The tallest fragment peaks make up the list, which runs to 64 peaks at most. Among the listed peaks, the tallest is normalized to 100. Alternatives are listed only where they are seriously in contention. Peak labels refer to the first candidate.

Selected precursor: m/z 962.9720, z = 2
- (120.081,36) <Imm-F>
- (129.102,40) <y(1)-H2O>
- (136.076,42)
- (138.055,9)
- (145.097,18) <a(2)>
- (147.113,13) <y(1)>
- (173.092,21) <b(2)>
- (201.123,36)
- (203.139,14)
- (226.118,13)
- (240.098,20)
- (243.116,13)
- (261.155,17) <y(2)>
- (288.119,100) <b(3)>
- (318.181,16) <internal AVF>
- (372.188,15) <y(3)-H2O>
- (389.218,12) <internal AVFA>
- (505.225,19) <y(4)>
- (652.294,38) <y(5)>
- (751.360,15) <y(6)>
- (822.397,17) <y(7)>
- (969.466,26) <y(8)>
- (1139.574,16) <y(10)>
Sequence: TADIEQQAVFAVFDENK
Probability: 0.99
Calculated mass: 1923.9214 Da | Share of listed intensity explained: 74% | Protein: Coagulation factor V (F5, F7DZ01) | Location: 538-554 | Species: Equus caballus | Precursor neutral mass: 1923.929 Da | Stretches of unproven order: T1-A2, I4-Q7, A8-V9, D14-E15

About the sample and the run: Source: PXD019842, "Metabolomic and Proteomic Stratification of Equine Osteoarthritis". The sample originates from Equus caballus. Recorded for this sample: material: synovial fluid; extract: ProteoMiner depleted. Digestion protease: trypsin. Measured on Q Exactive.